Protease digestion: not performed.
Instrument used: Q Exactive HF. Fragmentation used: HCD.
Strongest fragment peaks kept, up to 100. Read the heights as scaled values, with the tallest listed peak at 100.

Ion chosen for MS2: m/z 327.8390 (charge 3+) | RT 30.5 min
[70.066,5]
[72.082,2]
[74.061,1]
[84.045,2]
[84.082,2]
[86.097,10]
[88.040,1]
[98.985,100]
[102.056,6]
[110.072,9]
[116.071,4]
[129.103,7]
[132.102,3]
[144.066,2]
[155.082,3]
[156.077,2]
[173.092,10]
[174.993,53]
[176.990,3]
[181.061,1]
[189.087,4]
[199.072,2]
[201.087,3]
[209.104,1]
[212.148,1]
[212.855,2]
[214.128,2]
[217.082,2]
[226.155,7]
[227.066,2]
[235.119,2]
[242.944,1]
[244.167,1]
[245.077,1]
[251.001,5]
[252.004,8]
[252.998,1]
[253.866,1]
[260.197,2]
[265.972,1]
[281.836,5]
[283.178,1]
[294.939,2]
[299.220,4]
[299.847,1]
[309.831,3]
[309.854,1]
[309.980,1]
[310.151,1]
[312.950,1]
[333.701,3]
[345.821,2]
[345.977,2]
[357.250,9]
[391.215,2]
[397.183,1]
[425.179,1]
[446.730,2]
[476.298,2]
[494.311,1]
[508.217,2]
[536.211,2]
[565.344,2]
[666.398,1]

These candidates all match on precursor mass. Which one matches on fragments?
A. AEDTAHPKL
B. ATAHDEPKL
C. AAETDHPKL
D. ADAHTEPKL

Option A. Matched b and y ions per candidate: 10 for A, 4 for B, 4 for C and 3 for D.

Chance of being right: 99%
Ions assigned: 70.066 [P immonium] | 74.061 [T immonium] | 84.045 [E-H2O immonium] | 84.082 [K-NH3 immonium] | 86.097 [L/I immonium] | 88.040 [D immonium] | 102.056 [E immonium] | 110.072 [H immonium] | 132.102 [y_1] | 173.092 [a_2] | 201.087 [b_2] | 260.197 [y_2] | 283.178 [y_5 2+] | 333.701 [y_6 2+] | 357.250 [y_3] | 391.215 [y_7 2+] | 446.730 [y_8-H2O 2+] | 476.298 [y_4-H2O] | 494.311 [y_4] | 565.344 [y_5] | 666.398 [y_6]